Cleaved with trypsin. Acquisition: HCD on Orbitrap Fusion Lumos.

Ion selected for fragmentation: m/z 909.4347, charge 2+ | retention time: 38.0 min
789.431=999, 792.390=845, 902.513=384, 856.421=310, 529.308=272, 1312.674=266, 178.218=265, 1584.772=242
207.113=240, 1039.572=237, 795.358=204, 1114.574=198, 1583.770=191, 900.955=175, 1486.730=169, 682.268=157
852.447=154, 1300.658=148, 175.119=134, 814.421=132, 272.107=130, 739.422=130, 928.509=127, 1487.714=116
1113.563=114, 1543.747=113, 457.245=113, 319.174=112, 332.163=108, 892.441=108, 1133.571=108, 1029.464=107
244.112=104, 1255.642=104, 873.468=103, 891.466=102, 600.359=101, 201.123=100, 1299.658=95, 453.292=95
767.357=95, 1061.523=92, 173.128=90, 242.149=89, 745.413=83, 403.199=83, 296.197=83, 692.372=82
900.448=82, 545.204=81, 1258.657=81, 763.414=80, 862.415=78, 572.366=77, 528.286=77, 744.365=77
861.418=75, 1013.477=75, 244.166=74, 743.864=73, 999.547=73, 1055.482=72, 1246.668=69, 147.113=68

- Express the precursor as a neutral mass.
  Neutral mass = 2 × (m/z − 1.00728) = 1816.855 Da.

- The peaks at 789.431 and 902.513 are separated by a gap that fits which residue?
  Gap of 113.082 observed, consistent with residue mass 113.084 for leucine or isoleucine (L/I).

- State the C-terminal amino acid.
  R, that is, arginine.

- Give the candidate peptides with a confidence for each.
  1. SFPC[+71.0371]GSEHLPYPLGSR (confidence 90%)

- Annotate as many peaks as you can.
  175.119: y1
207.113: a2
244.112: int(PC[+71.0371]-CO)
272.107: int(PC[+71.0371])
319.174: y3
332.163: b3
528.286: int(PYPLG)
529.308: y5
545.204: int(PC[+71.0371]GSE)
682.268: int(PC[+71.0371]GSEH)
692.372: y6
743.864: y13++
744.365: y13++ isotope
789.431: y7
792.390: y14++
902.513: y8
1029.464: b9
1039.572: y9
1255.642: y11
1312.674: y12
1486.730: y13
1583.770: y14
1584.772: y14 isotope

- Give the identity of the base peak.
  m/z 789.431 represents y7, namely the last 7 residues (PYPLGSR), charge 1+.